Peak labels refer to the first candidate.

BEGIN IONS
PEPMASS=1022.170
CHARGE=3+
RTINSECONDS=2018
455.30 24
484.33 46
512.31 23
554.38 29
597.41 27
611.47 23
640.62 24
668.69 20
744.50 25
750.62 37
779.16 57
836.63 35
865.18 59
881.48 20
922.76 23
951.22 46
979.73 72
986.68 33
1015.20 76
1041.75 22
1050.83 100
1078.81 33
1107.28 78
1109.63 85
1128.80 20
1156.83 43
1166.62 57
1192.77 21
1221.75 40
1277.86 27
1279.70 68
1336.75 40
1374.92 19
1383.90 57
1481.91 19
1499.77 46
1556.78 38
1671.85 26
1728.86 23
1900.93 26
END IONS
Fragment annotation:
y21²⁺ 1050.83
y9 1109.63
y22²⁺ 1107.28
y20²⁺ 1015.20
y19²⁺ 979.73
y11 1279.70
y16²⁺ or b18²⁺ 865.18
y10 1166.62
y14²⁺ 779.16
y27²⁺ 1383.90
y13 1499.77
y18²⁺ 951.22
y4 484.33
y23²⁺ 1156.83
y12 or b14 1336.75
y14 1556.78
y13²⁺ 750.62
y15²⁺ 836.63
b11²⁺ 554.38
y25²⁺ 1277.86
y5 597.41
y15 1671.85
y18 1900.93
y6 744.50
y11²⁺ 640.62
y17²⁺ 922.76
y16 or b18 1728.86
b13²⁺ 611.47
y21-H2O²⁺ 1041.75
y27-H2O²⁺ 1374.92
First choice: LANPDLEVIAAGGDGDGYGIGGNH(cam)FIHTAR
Estimated confidence: less likely, 30%
Runners-up: LANPDLEVIAAGGDGD(cam)GYGIGGNHFIHTAR (less likely, 25%); LANPDLEVIAAGGD(cam)GDGYGIGGNHFIHTAR (less likely, 5%)
Positional isomers that this scan does not fully resolve.
Neutral mass: 3063.488 Da

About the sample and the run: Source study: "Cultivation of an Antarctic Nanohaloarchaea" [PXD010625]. Recorded for this sample: run type: fraction series; organism: Candidatus Nanohaloarchaeum antarcticus with Halorubrum lacusprofundi (enrichment co-culture); material: cells (whole cell protein extract); extract: SDS-PAGE gel slice, in-gel trypsin digest; fraction: gel slice below 52 kDa. enzyme=trypsin. Spectra were acquired on Orbitrap Fusion Lumos. Fragment m/z values are accurate only to about 0.5.